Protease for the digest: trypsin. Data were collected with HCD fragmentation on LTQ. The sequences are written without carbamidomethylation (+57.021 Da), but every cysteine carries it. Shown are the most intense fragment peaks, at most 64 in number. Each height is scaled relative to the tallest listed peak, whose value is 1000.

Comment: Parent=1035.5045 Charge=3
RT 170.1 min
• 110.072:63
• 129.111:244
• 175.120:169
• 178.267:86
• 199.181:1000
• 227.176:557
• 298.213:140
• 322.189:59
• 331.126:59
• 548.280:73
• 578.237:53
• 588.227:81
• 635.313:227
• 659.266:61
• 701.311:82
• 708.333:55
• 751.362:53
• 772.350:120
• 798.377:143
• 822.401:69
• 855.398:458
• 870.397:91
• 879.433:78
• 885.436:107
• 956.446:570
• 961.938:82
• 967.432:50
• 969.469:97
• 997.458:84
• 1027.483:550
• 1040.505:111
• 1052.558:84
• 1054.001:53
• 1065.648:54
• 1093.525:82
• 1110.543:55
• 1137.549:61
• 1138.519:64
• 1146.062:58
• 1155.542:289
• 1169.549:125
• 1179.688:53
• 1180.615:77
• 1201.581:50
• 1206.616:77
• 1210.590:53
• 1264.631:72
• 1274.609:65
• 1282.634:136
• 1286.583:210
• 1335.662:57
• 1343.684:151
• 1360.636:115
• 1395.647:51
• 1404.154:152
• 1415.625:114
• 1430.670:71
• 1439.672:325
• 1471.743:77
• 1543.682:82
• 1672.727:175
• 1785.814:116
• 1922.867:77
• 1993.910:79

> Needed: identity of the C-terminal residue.
Arginine, i.e. R.

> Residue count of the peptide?
It has 29 residues.

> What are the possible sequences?
LIASGDEQALIAHIEQEMQATGYSTNASR
Confidence: secure, 99%

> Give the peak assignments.
* 110.072 = H immonium
* 175.120 = y1
* 199.181 = a2
* 227.176 = b2
* 298.213 = b3
* 322.189 = int(IAH)
* 331.126 = int(ASGD)
* 548.280 = y5
* 635.313 = y6
* 772.350 = y14^2
* 798.377 = y7
* 855.398 = y8
* 885.436 = b9
* 956.446 = y9
* 961.938 = y17^2
* 997.458 = y18^2
* 1027.483 = y10
* 1054.001 = y19^2
* 1110.543 = y20^2
* 1138.519 = y11-NH3
* 1146.062 = y21^2
* 1155.542 = y11
* 1201.581 = y22-NH3^2
* 1274.609 = y23^2
* 1286.583 = y12
* 1360.636 = y25^2
* 1395.647 = y26-NH3^2
* 1404.154 = y26^2
* 1415.625 = y13
* 1430.670 = y27-H2O^2
* 1439.672 = y27^2
* 1543.682 = y14
* 1672.727 = y15
* 1785.814 = y16
* 1922.867 = y17
* 1993.910 = y18

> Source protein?
ATP phosphoribosyltransferase regulatory subunit (hisZ, Q2KC03), residues 198 to 226.

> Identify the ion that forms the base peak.
The signal at m/z 199.181 corresponds to a2, namely the first 2 residues (LI), charge 1+, minus CO.

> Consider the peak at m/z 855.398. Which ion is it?
Identity of m/z 855.398: y8 - the last 8 residues (GYSTNASR), charge 1+.